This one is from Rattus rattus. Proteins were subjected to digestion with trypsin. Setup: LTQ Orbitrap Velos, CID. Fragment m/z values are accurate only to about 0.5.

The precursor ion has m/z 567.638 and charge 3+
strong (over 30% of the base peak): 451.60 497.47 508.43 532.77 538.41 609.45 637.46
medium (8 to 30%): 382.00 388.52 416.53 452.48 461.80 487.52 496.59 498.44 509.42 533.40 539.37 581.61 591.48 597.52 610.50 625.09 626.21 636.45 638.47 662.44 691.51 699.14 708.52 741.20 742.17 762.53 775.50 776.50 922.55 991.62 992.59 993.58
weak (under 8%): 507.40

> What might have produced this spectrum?
(+304.21)-DSLAAC(+57.02)AAEGK(+304.21) (99%)

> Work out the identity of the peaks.
451.60 [y1], 452.48 [y1 isotope], 497.47 [b7++], 507.40 [b2], 508.43 [y2], 509.42 [y2 isotope], 532.77 [b8++], 597.52 [b9++], 626.21 [b10++], 637.46 [y3], 638.47 [y3 isotope], 691.51 [b4], 708.52 [y4], 762.53 [b5], 922.55 [b6], 993.58 [b7]

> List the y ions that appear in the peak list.
y1, y2, y3 and y4.

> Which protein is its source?
Kelch-like protein 7 (Klhl7, Q5XHZ6, Rattus norvegicus), residues 373 to 383 (shared; other genes: 1).

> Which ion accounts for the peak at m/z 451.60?
The peak at m/z 451.60 belongs to y1, i.e. the last residue (K), charge 1+.